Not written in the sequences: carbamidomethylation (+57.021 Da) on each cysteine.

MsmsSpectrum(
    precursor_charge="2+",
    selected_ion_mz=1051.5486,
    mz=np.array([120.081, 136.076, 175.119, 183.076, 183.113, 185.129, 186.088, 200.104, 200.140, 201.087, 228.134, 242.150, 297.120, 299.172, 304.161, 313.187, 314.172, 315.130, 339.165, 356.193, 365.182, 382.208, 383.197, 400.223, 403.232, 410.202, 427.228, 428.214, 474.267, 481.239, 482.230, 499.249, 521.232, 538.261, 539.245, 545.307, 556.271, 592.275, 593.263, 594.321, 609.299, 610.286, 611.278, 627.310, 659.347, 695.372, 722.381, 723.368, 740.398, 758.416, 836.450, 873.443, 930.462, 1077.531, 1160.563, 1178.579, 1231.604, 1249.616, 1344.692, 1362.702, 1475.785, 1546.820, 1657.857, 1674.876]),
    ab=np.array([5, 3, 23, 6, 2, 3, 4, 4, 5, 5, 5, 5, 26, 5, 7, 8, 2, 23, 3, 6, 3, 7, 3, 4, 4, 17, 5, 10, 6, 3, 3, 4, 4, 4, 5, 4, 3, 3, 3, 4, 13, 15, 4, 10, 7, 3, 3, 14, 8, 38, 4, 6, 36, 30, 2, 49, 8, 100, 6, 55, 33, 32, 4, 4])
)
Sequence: EANLQALIATFGDVNAAVER
Probability correct: 0.99
Other contenders: n/a
Formula: C91H148N26O31
Calculated mass: 2101.0804 Da
Precursor error: +1.1 ppm
Share of listed intensity explained: 92%
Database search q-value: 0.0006
Order not shown by the fragments: E1-A2
Peak identities:
1249.616 → y12
1362.702 → y13
1178.579 → y11
758.416 → y7
930.462 → y9
1475.785 → y14
1546.820 → y15
1077.531 → y10
297.120 → b3-H2O
315.130 → b3
175.119 → y1
410.202 → b4-H2O
610.286 → b6-NH3
723.368 → b7-NH3
609.299 → b6-H2O
627.310 → b6
428.214 → b4
313.187 → internal LQA
1231.604 → y12-H2O
740.398 → b7
659.347 → y6
304.161 → y2
356.193 → internal NLQ
873.443 → y8
474.267 → y4
183.076 → b2-H2O
539.245 → b5-NH3
427.228 → internal ANLQ
228.134 → internal NL
200.140 → internal NL-CO
201.087 → b2
299.172 → internal ANL
120.081 → imm(F)
242.150 → internal LQ
1657.857 → y16-NH3
545.307 → y5
836.450 → b8-NH3
400.223 → a4
538.261 → b5-H2O
403.232 → y3
1674.876 → y16
186.088 → internal AN
200.104 → internal QA
556.271 → b5
722.381 → b7-H2O
185.129 → internal AL
1160.563 → y11-H2O

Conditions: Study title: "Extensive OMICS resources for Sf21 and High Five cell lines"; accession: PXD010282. Species listed for the study: Spodoptera frugiperda and Trichoplusia ni. Conditions of this sample: strain: Sf21; material: cells; extract: tryptic peptides, high pH reversed-phase prefractionated; method: MaxQuant Andromeda peak list, HCD FTMS. Proteins were cut into peptides with trypsin. Where isotope peaks gave a fragment's charge, it was converted to its singly charged m/z.